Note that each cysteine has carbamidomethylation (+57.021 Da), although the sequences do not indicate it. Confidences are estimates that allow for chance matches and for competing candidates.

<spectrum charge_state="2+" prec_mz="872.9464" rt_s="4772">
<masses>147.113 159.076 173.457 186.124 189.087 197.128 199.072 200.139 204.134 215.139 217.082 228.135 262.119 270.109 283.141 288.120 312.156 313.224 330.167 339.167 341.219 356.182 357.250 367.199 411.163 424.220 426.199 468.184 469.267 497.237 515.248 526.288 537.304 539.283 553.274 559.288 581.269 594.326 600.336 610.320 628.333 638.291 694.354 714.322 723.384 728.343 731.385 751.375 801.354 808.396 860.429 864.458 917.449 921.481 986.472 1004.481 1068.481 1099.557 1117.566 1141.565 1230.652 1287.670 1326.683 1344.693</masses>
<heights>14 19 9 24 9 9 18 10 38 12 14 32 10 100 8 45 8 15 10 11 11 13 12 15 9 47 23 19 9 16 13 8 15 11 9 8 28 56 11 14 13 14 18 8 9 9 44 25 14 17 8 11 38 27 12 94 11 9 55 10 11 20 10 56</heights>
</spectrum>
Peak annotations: {"147.11": "y(1)", "159.08": "b(2)", "186.12": "y(2)-H2O", "189.09": "SE-CO internal", "199.07": "SE-H2O internal", "204.13": "y(2)", "217.08": "SE internal", "228.14": "LGG internal", "270.11": "b(3)-H2O", "288.12": "b(3)", "312.16": "SEL-H2O internal", "330.17": "SEL internal", "341.22": "LGGL internal", "367.20": "y(3)", "411.16": "SGEH internal", "424.22": "y(4)", "497.24": "b(6)-H2O", "515.25": "b(6)", "537.30": "y(5)", "559.29": "y(11)^2", "594.33": "y(6)", "600.34": "a(7)", "610.32": "b(7)-H2O", "628.33": "b(7)", "731.39": "y(7)", "860.43": "y(8)", "917.45": "y(9)", "986.47": "y(10)-H2O", "1004.48": "y(10)", "1099.56": "y(11)-H2O", "1117.57": "y(11)", "1230.65": "y(12)", "1287.67": "y(13)", "1326.68": "y(14)-H2O", "1344.69": "y(14)"}
Shortlist:
- ASELGGLISGEHGIGYGK (near certain)
Mods: none
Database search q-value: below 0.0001
From protein: Putative glycolate oxidase, subunit GlcD (glcD, D5REL4)
Organism: Fusobacterium nucleatum
Order taken from the database: A1-S2

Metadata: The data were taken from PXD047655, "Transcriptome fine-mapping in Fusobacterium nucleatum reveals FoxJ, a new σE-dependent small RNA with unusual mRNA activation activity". The sample is from Fusobacterium nucleatum subsp. nucleatum ATCC 23726. Sample details: strain: ATCC 23726; material: cells; genome: NZ_CP028109.1. Proteolysis was carried out with trypsin. Tandem mass spectra were obtained on Orbitrap Fusion by means of HCD fragmentation.